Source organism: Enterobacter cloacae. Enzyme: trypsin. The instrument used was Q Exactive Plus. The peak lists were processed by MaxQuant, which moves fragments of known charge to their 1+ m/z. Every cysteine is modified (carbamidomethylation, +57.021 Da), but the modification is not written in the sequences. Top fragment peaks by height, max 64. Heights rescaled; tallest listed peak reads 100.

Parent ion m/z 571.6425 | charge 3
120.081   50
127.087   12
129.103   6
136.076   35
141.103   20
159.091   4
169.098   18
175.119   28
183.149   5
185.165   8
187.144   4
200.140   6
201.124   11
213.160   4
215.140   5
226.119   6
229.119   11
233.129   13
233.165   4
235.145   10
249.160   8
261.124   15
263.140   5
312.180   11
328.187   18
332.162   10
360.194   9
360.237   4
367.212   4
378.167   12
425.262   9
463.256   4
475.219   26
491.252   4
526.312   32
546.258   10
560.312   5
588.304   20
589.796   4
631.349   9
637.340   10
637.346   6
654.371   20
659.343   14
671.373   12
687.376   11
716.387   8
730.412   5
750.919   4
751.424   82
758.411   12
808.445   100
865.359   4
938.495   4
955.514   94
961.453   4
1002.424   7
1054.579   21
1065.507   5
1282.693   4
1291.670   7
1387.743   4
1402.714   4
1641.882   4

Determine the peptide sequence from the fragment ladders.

The precursor, m/z 571.6425 with charge state 3+, has neutral mass 1711.906 Da.

y ions: C-terminus first, starting mass water plus a proton (19.018):
y1 175.119: +156.101 = R
y2 312.180: +137.061 = H
y3 425.262: +113.082 = L/I
y4 526.312: +101.050 = T
y5 654.371: +128.059 = Q
y6 751.424: +97.053 = P
y7 808.445: +57.021 = G
y8 955.514: +147.069 = F
y9 1054.579: +99.065 = V
y11 1282.693: +228.114 = possibly D + L/I, or E + V
y ion 1641.882: +359.189 = an unresolved gap
End of the y ladder to MH+: 71.03 = A

Beginning at a proton (1.007), read the b ions from the N-terminus:
b2 169.098: +168.091 = possibly A + P
b3 332.162: +163.064 = Y
b5 546.258: +214.096 = possibly D + V
b6 659.343: +113.085 = L/I
b7 758.411: +99.068 = V

The complement of y 1641.882 lies 97.06 from b 169.098: P
The complement of y 1282.693 lies 99.07 from b 332.162: V
The complement of y 1282.693 lies 115.03 from b 546.258: D

Match = APYVDIVFGPQTLHR, mass (calc.) = 1711.905 Da. Telling L from I takes more than these masses.

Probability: 99%
Fragment ions: imm(F) = 120.081 | imm(Y) = 136.076 | a2 = 141.103 | b2 = 169.098 | y1 = 175.119 | internal IV-28 = 185.165 | internal TL-28 = 187.144 | internal DI-28 = 201.124 | internal IV = 213.160 | internal TL = 215.140 | internal PQ = 226.119 | internal DI = 229.119 | internal PY-28 = 233.129 | internal YV-28 = 235.145 | internal PY = 261.124 | internal YV = 263.140 | y2 = 312.180 | internal VDI = 328.187 | b3 = 332.162 | internal PYV = 360.194 | y6-18(2+) = 367.212 | internal YVD = 378.167 | y3 = 425.262 | internal PYVD = 475.219 | internal YVDI = 491.252 | y4 = 526.312 | b5 = 546.258 | internal PYVDI = 588.304 | a6 = 631.349 | y5-17 = 637.340 | y5 = 654.371 | b6 = 659.343 | internal PYVDIV = 687.376 | a7 = 730.412 | y6 = 751.424 | b7 = 758.411 | y7 = 808.445 | y8-17 = 938.495 | y8 = 955.514 | y9 = 1054.579 | y11 = 1282.693 | y14 = 1641.882